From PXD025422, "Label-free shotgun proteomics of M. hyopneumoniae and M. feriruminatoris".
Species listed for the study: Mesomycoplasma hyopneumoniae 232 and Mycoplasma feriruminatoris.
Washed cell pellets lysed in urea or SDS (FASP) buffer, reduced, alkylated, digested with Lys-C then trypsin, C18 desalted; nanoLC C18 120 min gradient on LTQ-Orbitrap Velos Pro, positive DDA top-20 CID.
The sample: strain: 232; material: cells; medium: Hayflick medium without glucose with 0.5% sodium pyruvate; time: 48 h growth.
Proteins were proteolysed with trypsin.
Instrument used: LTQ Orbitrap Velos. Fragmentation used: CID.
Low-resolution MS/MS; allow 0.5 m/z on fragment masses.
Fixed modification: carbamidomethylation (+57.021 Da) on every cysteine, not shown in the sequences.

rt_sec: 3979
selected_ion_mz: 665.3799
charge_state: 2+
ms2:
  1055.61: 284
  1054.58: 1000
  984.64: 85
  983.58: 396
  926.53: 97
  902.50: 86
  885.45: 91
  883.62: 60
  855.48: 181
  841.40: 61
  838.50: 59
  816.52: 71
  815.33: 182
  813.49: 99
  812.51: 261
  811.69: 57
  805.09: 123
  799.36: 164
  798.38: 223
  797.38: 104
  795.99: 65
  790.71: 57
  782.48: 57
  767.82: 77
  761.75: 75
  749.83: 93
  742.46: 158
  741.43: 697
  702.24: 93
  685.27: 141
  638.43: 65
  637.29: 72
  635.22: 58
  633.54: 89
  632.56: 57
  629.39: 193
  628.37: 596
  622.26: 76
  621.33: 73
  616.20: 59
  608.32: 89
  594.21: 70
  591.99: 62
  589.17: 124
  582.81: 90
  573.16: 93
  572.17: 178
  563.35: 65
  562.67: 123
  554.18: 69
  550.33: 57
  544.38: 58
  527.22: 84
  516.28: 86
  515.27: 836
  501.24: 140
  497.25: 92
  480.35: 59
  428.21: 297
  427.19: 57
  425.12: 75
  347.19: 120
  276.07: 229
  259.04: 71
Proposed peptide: FQAGNALISPAIK
How sure: 99%
Also possible: none
Mass error: +0.0 ppm
From protein: ATP-dependent zinc metalloprotease FtsH (ftsH, Q601M7)
Species: Mesomycoplasma hyopneumoniae
Peak identities:
259.04	b2-NH3
276.07	b2
347.19	b3
428.21	y4
497.25	y5-H2O
501.24	b5-NH3
515.27	y5
516.28	y5 isotope
572.17	b6-NH3
589.17	b6
591.99	y12++
628.37	y6
629.39	y6 isotope
685.27	b7-NH3
702.24	b7
741.43	y7
742.46	y7 isotope
797.38	b8-H2O
798.38	b8-NH3
812.51	y8
813.49	y8 isotope
815.33	b8
816.52	b8 isotope
885.45	b9-NH3
902.50	b9
926.53	y9
983.58	y10
984.64	y10 isotope
1054.58	y11
1055.61	y11 isotope